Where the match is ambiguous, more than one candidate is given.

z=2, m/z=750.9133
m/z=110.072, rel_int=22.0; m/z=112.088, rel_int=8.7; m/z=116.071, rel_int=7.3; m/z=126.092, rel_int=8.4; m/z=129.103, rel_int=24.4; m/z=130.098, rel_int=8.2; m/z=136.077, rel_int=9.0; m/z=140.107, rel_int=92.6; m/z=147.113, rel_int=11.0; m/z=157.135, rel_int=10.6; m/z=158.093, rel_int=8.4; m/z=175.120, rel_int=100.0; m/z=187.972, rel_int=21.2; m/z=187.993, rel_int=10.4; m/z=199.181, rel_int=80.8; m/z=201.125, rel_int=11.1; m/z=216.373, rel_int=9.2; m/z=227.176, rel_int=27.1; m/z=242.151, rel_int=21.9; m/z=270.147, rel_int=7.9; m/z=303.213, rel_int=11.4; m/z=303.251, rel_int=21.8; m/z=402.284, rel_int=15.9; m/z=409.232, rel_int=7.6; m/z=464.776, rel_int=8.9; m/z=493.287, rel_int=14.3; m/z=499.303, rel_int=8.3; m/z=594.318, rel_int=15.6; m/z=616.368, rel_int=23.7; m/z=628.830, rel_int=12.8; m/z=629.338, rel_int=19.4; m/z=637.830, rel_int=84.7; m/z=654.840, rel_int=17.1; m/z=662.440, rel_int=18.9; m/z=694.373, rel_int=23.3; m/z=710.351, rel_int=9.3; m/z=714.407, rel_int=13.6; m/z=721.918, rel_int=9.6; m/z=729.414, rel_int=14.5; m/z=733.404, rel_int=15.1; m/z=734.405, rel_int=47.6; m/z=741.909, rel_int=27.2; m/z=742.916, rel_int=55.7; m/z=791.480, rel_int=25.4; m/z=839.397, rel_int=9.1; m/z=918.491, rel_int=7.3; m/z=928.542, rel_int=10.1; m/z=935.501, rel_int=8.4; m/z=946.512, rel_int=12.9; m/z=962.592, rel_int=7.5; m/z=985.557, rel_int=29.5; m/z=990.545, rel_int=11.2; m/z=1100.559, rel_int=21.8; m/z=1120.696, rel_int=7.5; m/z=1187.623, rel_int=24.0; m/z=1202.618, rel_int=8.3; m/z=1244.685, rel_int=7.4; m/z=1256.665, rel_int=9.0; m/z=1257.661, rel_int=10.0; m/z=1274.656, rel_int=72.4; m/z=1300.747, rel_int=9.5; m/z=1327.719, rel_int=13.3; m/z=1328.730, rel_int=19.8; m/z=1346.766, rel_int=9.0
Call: LISSDGHEFIVKR [99%]
Intensity explained: 50% | Cleavages seen: 10 of 12 | Protein: Elongin-C (ELOC, Q15369) | Protein positions: 21-33 | Residues whose order the peaks leave open: S4-D5, F9-I10
Peak assignments: y1 175.120 | y11 2+ 637.830 | a2 199.181 | y11 1274.656 | y8 985.557 | precursor-H2O 2+ 741.909 | b2 227.176 | y6 791.480 | y10 1187.623 | y12 2+ 694.373 | imm. H 110.072 | y5 662.440 | y3 402.284 | y10 2+ 594.318 | y8 2+ 493.287 | y11-H2O 2+ 628.830 | y2 303.213 | IS internal 201.125 | y7 928.542 | b7 710.351 | b8 839.397 | y7 2+ 464.776 | imm. R-NH3 112.088 | y1-NH3 158.093

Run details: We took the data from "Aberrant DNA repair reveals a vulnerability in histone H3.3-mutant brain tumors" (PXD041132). Organism of origin: Homo sapiens. Conditions of this sample: strain: U2OS; material: cells (histone gel bands from total extract). Digestion enzyme: trypsin. MS2 spectra: HCD, acquired on Q Exactive HF.